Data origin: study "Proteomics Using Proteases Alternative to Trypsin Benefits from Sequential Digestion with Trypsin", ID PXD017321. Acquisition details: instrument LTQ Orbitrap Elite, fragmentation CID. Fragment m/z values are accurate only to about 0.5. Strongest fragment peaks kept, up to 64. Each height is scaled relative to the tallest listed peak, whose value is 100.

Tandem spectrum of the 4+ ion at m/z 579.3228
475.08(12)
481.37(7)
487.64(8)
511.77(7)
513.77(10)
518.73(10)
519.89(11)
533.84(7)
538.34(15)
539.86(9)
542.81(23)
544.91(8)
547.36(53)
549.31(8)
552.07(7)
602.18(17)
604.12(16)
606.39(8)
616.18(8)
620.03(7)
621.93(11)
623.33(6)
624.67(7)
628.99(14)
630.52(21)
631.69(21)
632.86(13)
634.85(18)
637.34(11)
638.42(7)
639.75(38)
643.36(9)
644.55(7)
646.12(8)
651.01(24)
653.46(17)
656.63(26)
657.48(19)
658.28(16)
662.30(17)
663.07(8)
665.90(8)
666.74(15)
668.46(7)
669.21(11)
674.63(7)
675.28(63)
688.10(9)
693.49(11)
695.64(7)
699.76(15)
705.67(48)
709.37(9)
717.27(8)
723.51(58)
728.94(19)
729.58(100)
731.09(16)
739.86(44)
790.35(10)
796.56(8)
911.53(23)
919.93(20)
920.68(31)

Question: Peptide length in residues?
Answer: It contains 19 residues.

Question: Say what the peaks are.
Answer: y10++ at 639.75, y11++ at 675.28, y17+++ at 705.67, b18+++ at 723.51, y12++ at 739.86, y15++ at 919.93

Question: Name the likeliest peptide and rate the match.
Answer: [+42.0106]-SAFKPYTEALEVLKKYEKK, probability 0.98